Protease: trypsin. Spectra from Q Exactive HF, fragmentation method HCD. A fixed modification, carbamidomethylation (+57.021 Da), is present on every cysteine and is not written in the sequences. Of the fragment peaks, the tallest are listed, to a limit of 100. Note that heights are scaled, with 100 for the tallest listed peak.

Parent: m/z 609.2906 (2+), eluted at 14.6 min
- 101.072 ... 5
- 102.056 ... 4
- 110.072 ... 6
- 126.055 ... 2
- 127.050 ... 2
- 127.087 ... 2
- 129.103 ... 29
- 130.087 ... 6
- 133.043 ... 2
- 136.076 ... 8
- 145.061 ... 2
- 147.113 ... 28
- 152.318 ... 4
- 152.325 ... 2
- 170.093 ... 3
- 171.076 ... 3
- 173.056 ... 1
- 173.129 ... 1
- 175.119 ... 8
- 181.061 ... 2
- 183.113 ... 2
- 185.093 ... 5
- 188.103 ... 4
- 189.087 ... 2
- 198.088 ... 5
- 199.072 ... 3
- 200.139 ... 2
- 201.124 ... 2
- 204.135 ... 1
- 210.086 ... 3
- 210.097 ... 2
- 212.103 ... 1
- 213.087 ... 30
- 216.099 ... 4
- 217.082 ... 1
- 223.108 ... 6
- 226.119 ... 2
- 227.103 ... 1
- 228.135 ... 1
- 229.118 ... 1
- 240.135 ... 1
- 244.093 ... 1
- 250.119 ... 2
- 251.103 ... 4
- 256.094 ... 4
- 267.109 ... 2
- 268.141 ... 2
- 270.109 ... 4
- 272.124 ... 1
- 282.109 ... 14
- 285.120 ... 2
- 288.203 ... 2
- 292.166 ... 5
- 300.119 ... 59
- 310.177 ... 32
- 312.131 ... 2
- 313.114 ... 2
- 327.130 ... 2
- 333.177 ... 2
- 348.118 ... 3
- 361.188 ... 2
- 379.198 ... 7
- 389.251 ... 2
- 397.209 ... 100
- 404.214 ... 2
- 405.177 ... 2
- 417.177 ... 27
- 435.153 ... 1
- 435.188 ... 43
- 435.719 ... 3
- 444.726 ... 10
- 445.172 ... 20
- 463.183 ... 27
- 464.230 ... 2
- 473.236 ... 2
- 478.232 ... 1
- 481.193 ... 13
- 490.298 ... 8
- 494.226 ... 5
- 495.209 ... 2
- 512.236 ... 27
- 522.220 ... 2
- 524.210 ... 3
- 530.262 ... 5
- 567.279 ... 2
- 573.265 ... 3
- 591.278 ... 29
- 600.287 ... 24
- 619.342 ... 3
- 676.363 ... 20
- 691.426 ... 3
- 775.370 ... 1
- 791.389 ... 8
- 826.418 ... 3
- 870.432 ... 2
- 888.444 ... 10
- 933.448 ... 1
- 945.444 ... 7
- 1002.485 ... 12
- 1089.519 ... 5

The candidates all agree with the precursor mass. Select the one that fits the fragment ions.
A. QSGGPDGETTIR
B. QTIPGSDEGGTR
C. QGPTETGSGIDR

Answer: A, QSGGPDGETTIR. Tally of matched b and y ions: 13 for A, 2 for B and 2 for C.

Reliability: 0.99
Ion assignments: a1 at 101.072, immonium E at 102.056, y1 at 175.119, a2 at 188.103, b2-H2O at 198.088, b2-NH3 at 199.072, b2 at 216.099, b3-NH3 at 256.094, y2 at 288.203, b4-H2O at 312.131, b4-NH3 at 313.114, y3 at 389.251, y8-H2O++ at 435.719, y8++ at 444.726, y9-H2O++ at 464.230, y9++ at 473.236, y4 at 490.298, b6-H2O at 524.210, prec-H2O++ at 600.287, y5 at 619.342, y6 at 676.363, y7 at 791.389, y8-H2O at 870.432, y8 at 888.444, y10 at 1002.485, y11 at 1089.519